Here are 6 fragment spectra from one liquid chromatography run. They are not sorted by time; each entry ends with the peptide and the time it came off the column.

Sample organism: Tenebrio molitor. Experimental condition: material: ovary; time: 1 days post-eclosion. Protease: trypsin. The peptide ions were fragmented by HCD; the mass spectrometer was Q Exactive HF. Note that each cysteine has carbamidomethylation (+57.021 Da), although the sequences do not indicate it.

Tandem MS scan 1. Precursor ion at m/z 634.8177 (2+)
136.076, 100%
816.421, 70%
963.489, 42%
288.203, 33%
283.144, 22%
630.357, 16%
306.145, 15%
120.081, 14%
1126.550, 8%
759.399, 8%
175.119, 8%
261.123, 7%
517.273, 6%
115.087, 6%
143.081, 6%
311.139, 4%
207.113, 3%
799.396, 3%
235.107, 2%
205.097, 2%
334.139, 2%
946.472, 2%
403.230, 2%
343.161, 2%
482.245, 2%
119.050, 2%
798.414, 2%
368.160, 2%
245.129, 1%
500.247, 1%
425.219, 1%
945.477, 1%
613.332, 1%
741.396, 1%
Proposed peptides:
1) AAYFGELNDLR | very strong
Explained peaks:
136.076, 100% imm Y
816.421, 70% y7
963.489, 42% y8
288.203, 33% y2
283.144, 22% int(YF-CO)
630.357, 16% y5
306.145, 15% b3
120.081, 14% imm F
1126.550, 8% y9
759.399, 8% y6
175.119, 8% y1
261.123, 7% none
517.273, 6% y4
115.087, 6% a2
143.081, 6% b2
311.139, 4% int(YF)
207.113, 3% int(AY-CO)
799.396, 3% y7-NH3
235.107, 2% int(AY)
205.097, 2% int(FG)
334.139, 2% int(FGE)
946.472, 2% none
403.230, 2% y3
343.161, 2% int(LND)
482.245, 2% y8++
119.050, 2% none
798.414, 2% y7-H2O
368.160, 2% int(YFG)
245.129, 1% none
500.247, 1% y4-NH3
425.219, 1% none
945.477, 1% y8-H2O
613.332, 1% y5-NH3
741.396, 1% none
tR = 87.3 min

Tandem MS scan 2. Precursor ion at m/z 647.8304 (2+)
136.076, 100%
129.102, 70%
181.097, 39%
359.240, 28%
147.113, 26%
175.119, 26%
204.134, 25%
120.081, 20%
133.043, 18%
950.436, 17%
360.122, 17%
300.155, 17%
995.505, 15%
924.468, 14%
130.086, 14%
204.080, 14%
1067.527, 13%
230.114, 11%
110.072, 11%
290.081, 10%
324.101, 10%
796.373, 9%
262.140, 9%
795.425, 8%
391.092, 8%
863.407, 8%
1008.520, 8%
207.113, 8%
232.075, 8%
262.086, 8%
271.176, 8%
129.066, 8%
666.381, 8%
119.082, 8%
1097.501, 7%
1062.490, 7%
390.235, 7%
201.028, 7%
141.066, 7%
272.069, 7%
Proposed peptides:
1) ADLAEEYLKDK | very strong
Explained peaks:
136.076, 100% imm Y
129.102, 70% y1-H2O
181.097, 39% none
359.240, 28% none
147.113, 26% y1
175.119, 26% none
204.134, 25% none
120.081, 20% none
133.043, 18% none
950.436, 17% none
360.122, 17% none
300.155, 17% b3
995.505, 15% y8
924.468, 14% y7
130.086, 14% y1-NH3
204.080, 14% none
1067.527, 13% none
230.114, 11% none
110.072, 11% none
290.081, 10% none
324.101, 10% none
796.373, 9% none
262.140, 9% y2
795.425, 8% y6
391.092, 8% none
863.407, 8% none
1008.520, 8% none
207.113, 8% none
232.075, 8% none
262.086, 8% none
271.176, 8% none
129.066, 8% none
666.381, 8% y5
119.082, 8% none
1097.501, 7% none
1062.490, 7% none
390.235, 7% y3
201.028, 7% none
141.066, 7% none
272.069, 7% none
tR = 55.2 min

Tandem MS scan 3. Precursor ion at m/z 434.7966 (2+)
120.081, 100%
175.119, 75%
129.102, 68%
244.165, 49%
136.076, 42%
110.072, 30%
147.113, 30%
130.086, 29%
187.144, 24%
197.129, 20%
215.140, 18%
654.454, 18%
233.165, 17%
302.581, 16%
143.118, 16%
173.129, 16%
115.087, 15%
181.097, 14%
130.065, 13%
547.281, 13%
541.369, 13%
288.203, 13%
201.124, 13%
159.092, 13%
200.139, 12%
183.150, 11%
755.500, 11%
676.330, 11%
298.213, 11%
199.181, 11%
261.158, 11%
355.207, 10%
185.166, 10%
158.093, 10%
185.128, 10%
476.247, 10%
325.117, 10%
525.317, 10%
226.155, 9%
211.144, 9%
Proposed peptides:
1) LTLALLPK | very strong
Explained peaks:
120.081, 100% none
175.119, 75% none
129.102, 68% y1-H2O
244.165, 49% y2
136.076, 42% none
110.072, 30% none
147.113, 30% y1
130.086, 29% y1-NH3
187.144, 24% a2
197.129, 20% b2-H2O
215.140, 18% b2
654.454, 18% y6
233.165, 17% none
302.581, 16% none
143.118, 16% none
173.129, 16% none
115.087, 15% none
181.097, 14% none
130.065, 13% none
547.281, 13% none
541.369, 13% y5
288.203, 13% none
201.124, 13% none
159.092, 13% none
200.139, 12% none
183.150, 11% none
755.500, 11% y7
676.330, 11% none
298.213, 11% int(LAL)
199.181, 11% none
261.158, 11% none
355.207, 10% none
185.166, 10% none
158.093, 10% none
185.128, 10% none
476.247, 10% none
325.117, 10% none
525.317, 10% none
226.155, 9% y2-H2O
211.144, 9% none
tR = 86.7 min

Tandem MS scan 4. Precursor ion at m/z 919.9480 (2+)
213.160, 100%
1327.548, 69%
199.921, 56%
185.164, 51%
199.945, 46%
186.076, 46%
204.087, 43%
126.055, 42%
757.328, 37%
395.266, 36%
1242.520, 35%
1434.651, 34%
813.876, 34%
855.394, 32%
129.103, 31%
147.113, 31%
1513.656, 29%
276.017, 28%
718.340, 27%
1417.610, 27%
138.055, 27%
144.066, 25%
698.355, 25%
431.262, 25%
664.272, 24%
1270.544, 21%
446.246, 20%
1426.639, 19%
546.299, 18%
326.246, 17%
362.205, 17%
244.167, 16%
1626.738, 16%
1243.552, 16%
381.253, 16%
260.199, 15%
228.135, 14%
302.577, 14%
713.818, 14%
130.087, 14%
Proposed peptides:
1) VLLSVGGNEDHGDDGNIK | very strong
Explained peaks:
213.160, 100% b2
1327.548, 69% y13
199.921, 56% none
185.164, 51% a2
199.945, 46% none
186.076, 46% none
204.087, 43% none
126.055, 42% none
757.328, 37% y15++
395.266, 36% b4-H2O
1242.520, 35% none
1434.651, 34% none
813.876, 34% y16++
855.394, 32% y8
129.103, 31% y1-H2O
147.113, 31% y1
1513.656, 29% y15
276.017, 28% none
718.340, 27% y7
1417.610, 27% none
138.055, 27% none
144.066, 25% none
698.355, 25% none
431.262, 25% y4
664.272, 24% y13++
1270.544, 21% y12
446.246, 20% none
1426.639, 19% y14
546.299, 18% none
326.246, 17% b3
362.205, 17% none
244.167, 16% none
1626.738, 16% y16
1243.552, 16% none
381.253, 16% none
260.199, 15% y2
228.135, 14% int(NI)
302.577, 14% none
713.818, 14% y14++
130.087, 14% y1-NH3
tR = 53.2 min

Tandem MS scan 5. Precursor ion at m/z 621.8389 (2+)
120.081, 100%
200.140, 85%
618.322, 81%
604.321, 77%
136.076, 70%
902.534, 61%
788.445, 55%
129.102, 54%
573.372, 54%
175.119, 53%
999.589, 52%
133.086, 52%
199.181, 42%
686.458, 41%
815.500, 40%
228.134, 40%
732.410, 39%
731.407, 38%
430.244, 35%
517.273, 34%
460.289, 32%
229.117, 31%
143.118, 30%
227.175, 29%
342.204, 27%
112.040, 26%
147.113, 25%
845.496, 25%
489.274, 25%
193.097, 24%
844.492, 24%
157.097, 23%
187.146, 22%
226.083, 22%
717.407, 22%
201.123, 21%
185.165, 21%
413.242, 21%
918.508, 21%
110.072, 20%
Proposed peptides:
1) (ac)-SNPSEILATLR | very strong
Explained peaks:
120.081, 100% none
200.140, 85% none
618.322, 81% none
604.321, 77% none
136.076, 70% none
902.534, 61% y8
788.445, 55% none
129.102, 54% none
573.372, 54% y5
175.119, 53% y1
999.589, 52% y9
133.086, 52% none
199.181, 42% none
686.458, 41% y6
815.500, 40% y7
228.134, 40% none
732.410, 39% none
731.407, 38% none
430.244, 35% none
517.273, 34% none
460.289, 32% y4
229.117, 31% none
143.118, 30% none
227.175, 29% none
342.204, 27% none
112.040, 26% none
147.113, 25% none
845.496, 25% none
489.274, 25% none
193.097, 24% none
844.492, 24% none
157.097, 23% none
187.146, 22% none
226.083, 22% b2-H2O
717.407, 22% none
201.123, 21% none
185.165, 21% none
413.242, 21% none
918.508, 21% none
110.072, 20% none
Probable co-eluting peptide: NISVNDDGSILITSPTGR, charge 3, m/z 620.32; its peaks: 228.134: b2 | 430.244: y4 | 517.273: y5 | 618.322: y6 | 731.407: y7 | 844.492: y8
tR = 113.7 min

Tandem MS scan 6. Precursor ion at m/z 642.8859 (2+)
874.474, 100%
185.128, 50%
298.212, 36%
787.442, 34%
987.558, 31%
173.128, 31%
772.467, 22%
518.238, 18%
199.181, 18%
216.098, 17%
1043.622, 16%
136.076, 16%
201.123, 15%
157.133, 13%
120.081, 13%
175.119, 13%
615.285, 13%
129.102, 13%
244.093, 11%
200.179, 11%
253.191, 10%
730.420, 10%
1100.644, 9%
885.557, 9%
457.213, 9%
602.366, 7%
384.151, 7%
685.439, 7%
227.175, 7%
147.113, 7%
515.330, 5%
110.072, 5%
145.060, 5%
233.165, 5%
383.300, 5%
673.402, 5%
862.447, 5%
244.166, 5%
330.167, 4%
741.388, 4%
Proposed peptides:
1) IALISGGASGIGLR | very strong
Explained peaks:
874.474, 100% y10
185.128, 50% b2
298.212, 36% b3
787.442, 34% y9
987.558, 31% y11
173.128, 31% int(IS-CO)
772.467, 22% none
518.238, 18% none
199.181, 18% int(LI-CO)
216.098, 17% int(GAS)
1043.622, 16% none
136.076, 16% none
201.123, 15% int(IS)
157.133, 13% a2
120.081, 13% none
175.119, 13% y1
615.285, 13% none
129.102, 13% none
244.093, 11% none
200.179, 11% none
253.191, 10% none
730.420, 10% y8
1100.644, 9% y12
885.557, 9% none
457.213, 9% none
602.366, 7% y6
384.151, 7% none
685.439, 7% none
227.175, 7% int(LI)
147.113, 7% none
515.330, 5% y5
110.072, 5% none
145.060, 5% int(SG)
233.165, 5% none
383.300, 5% none
673.402, 5% y7
862.447, 5% none
244.166, 5% none
330.167, 4% none
741.388, 4% none
tR = 91.3 min